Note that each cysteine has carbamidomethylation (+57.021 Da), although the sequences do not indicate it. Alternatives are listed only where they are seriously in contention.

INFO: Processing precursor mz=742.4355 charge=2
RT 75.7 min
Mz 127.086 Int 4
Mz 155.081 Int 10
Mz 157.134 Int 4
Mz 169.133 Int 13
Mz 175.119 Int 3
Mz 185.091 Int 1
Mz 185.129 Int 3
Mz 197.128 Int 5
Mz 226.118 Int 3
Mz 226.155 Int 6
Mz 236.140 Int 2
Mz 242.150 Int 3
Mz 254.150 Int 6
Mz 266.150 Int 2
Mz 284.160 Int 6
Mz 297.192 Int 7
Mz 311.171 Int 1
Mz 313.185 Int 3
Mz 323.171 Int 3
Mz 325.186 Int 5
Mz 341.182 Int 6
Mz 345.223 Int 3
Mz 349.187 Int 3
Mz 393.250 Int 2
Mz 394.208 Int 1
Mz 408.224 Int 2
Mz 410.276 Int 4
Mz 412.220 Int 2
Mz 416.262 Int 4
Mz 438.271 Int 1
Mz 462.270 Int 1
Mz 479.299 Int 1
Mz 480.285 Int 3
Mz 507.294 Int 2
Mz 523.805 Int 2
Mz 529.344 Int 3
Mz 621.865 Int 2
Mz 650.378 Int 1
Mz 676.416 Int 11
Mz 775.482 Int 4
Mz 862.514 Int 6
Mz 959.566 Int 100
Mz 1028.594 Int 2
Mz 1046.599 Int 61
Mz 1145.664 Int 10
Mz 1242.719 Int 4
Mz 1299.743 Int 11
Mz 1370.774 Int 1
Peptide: IAGPVSPSVFIAGIR (almost certain, 99%)
Modified residues: none
Calculated monoisotopic mass: 1482.8558 Da
Mass error: +0.4 ppm
Backbone bonds with an ion: 13 of 14
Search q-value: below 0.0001
Species: Sordaria macrospora
Peaks accounted for: 959.566: y9 | 1046.599: y10 | 169.133: int. PV-CO | 1299.743: y13 | 676.416: y6 | 1145.664: y11 | 155.081: int. GP | 341.182: int. GPVS | 284.160: int. PVS | 254.150: int. GPV | 862.514: y8 | 197.128: int. PV | 325.186: int. AGPV | 1242.719: y12 | 127.086: int. GP-CO | 416.262: y4 | 157.134: a2 | 775.482: y7 | 410.276: a5 | 185.129: b2 | 529.344: y5 | 175.119: y1 | 226.118: int. AGP | 480.285: y9^2 | 242.150: b3 | 345.223: y3 | 523.805: y10^2 | 266.150: int. PVS-H2O | 621.865: y12^2 | 507.294: b6-H2O | 1028.594: y10-H2O | 438.271: b5 | 185.091: int. SP | 650.378: y13^2 | 1370.774: y14

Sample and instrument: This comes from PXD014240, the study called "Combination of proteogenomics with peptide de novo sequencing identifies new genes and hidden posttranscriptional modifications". Species sampled: Sordaria macrospora. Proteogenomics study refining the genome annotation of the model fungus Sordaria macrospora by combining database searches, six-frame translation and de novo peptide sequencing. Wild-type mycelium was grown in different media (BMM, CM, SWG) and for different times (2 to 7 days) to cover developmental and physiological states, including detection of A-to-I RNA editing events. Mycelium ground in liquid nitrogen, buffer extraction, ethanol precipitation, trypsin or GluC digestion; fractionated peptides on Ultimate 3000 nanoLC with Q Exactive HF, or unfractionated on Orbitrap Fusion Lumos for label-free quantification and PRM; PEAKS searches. Experimental condition: strain: R19027 (wild type); genotype: wild type; genome: PRJNA391581; material: mycelium; time: 7 days; medium: BMM liquid medium; method: trypsin digestion, pH 8. Peptides were generated by digestion with trypsin.